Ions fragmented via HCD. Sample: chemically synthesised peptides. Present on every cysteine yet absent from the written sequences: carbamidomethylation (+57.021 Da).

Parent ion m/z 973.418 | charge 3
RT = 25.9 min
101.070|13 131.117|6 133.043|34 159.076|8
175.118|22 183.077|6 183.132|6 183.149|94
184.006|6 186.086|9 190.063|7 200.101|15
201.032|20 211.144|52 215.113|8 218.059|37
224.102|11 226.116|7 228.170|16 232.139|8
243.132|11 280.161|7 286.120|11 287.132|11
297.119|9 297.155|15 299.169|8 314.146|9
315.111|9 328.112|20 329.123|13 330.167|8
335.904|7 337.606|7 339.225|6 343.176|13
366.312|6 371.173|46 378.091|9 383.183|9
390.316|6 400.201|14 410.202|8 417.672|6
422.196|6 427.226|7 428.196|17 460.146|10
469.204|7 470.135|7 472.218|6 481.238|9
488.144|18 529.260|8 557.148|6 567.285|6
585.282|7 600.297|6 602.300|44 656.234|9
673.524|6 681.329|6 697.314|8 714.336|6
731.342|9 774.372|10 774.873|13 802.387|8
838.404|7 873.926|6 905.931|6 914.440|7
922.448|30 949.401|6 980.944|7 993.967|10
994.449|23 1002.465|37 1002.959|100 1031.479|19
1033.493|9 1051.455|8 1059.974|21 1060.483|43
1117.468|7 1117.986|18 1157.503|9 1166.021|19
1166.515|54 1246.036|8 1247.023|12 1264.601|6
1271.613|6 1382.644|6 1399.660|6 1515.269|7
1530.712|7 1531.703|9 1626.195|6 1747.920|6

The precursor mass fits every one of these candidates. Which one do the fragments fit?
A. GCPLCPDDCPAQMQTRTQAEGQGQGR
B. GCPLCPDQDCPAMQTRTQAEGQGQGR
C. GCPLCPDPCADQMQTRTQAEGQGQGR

Best fit: A

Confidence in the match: 99%
Peak assignments: 101.07 (immonium Q) | 133.04 (immonium C(cam)) | 175.12 (y1) | 190.06 (a2) | 215.11 (y2-NH3) | 218.06 (b2) | 232.14 (y2) | 297.16 (internal-PAQ) | 314.15 (internal-QGQ) | 315.11 (b3) | 328.11 (internal-PDD) | 343.18 (y3-NH3) | 371.17 (internal-CPL) | 400.20 (y4-NH3) | 428.20 (b4) | 488.14 (internal-CPDD) | 585.28 (y6-NH3) | 602.30 (y6) | 656.23 (internal-PDDCPA) | 731.34 (y7) | 774.37 (y14++) | 774.87 (y14++ iso1) | 802.39 (y8) | 838.40 (y15++) | 873.93 (y16++) | 922.45 (y17++) | 993.97 (y18-NH3++) | 1002.47 (y18++) | 1031.48 (y10) | 1051.46 (y19-NH3++) | 1059.97 (y19++) | 1060.48 (y19++ iso1) | 1117.47 (y20++) | 1157.50 (y21-NH3++) | 1166.02 (y21++) | 1246.04 (y22++) | 1271.61 (y12-NH3) | 1399.66 (y13-NH3) | 1530.71 (y14-NH3) | 1531.70 (y14-NH3 iso1)